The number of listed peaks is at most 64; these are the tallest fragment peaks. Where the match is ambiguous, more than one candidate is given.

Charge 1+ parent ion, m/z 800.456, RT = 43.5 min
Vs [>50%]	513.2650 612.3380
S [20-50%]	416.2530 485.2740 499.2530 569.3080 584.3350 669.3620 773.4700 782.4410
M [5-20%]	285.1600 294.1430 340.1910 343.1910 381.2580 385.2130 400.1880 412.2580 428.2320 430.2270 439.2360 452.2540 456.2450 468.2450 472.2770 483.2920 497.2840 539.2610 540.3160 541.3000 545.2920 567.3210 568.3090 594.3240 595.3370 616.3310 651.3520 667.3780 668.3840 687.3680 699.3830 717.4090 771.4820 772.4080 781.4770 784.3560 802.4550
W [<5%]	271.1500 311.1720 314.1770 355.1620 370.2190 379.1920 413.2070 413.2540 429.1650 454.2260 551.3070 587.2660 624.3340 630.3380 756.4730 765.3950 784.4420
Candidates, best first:
1) ALAEAGVGL [80%]
2) ALAEAGVAV [15%]
Measured neutral mass: 799.449 Da
Peak annotations for the first candidate: 612.3380 b7 | 513.2650 b6 | 782.4410 precursor-H2O | 584.3350 a7 | 669.3620 b8 | 485.2740 a6 | 416.2530 y5 | 594.3240 b7-H2O | 545.2920 y6 | 385.2130 b4 | 456.2450 b5 | 616.3310 y7 | 651.3520 b8-H2O | 595.3370 b7-H2O M+1 | 285.1600 AGVG internal | 314.1770 LAE internal

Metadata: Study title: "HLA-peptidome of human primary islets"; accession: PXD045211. Sample source (organism): Homo sapiens. Sample details: material: pancreatic islets; clinical group: non-diabetic donor; treatment: none (untreated); extract: HLA class I-bound peptides (W6/32 immunoprecipitation). The peptides were analyzed without enzymatic digestion. The instrument used was timsTOF SCP.